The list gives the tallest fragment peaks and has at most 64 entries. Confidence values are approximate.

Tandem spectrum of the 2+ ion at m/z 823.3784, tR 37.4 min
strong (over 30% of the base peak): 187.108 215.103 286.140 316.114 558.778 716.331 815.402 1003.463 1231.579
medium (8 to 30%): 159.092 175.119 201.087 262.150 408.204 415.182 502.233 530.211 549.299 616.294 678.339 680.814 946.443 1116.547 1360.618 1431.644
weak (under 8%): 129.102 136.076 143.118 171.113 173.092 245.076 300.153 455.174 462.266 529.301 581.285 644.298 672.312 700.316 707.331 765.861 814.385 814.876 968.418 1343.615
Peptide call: DVAEDIGMHESTVSR
Conf.: 99%
Modifications: none; Share of listed intensity explained: 95%; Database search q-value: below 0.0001; From protein: RNA polymerase sigma-54 factor (rpoN, Q1DDF1); Location: 397-411; Residues the ladder does not order: T12-V13
Peaks accounted for:
y1	175.119
y2	262.150
y4	462.266
y5	549.299
y6	678.339
y7	815.402
y7(2+)	408.204
y8	946.443
y9	1003.463
y9(2+)	502.233
y10	1116.547
y10(2+)	558.778
y11	1231.579
y11(2+)	616.294
y12	1360.618
y12(2+)	680.814
y13	1431.644
y13(2+)	716.331
y14(2+)	765.861
b2	215.103
b3	286.140
b4	415.182
b5	530.211
b7	700.316
b9	968.418
y13-18(2+)	707.331
a2	187.108
VA-28 internal	143.118
VA internal	171.113
AE-28 internal	173.092
AE internal	201.087
ED internal	245.076
VAE internal	300.153
AED internal	316.114
GMHE internal	455.174

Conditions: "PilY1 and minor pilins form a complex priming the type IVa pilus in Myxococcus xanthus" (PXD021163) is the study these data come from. Biological source: Myxococcus xanthus DK 1622. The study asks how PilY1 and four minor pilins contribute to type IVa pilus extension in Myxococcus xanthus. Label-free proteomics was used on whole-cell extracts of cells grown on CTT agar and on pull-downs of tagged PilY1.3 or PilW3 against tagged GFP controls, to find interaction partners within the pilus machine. Sample conditions: strain: DK1622 derivative. The protein sample was treated with trypsin for digestion. Run on Q Exactive.